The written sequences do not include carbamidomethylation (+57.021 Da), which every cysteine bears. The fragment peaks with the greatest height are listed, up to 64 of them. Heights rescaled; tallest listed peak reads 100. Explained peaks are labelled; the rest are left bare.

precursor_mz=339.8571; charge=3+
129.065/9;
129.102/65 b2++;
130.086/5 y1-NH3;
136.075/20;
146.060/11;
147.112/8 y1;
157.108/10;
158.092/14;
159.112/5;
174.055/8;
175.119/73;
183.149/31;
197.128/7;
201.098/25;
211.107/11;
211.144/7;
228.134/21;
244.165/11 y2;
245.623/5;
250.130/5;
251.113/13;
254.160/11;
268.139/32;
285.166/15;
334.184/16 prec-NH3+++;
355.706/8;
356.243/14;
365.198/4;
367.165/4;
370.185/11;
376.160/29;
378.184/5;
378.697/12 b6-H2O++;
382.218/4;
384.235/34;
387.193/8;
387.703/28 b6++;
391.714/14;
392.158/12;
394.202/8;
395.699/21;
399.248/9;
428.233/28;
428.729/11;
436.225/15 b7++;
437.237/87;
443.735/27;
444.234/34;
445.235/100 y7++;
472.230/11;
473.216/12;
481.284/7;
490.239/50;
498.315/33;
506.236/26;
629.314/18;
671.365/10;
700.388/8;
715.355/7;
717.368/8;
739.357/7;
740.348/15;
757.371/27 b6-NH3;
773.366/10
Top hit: KKHENHPK [tentative]

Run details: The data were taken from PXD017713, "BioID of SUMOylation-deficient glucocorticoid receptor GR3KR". Organism(s): Homo sapiens. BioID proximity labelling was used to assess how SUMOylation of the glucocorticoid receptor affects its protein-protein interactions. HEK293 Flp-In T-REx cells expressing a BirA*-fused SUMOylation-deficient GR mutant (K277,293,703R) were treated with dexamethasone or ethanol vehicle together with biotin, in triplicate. Experimental condition: strain: Flp-In 293 T-REx; material: cells; genotype: BirA*-GR3KR SUMOylation-deficient glucocorticoid receptor (K277,293,703R), tetracycline-inducible; treatment: dexamethasone; time: 6 h; extract: Strep-Tactin biotin pull-down. enzyme=trypsin. Fragmentation by HCD; spectra measured on LTQ Orbitrap Elite.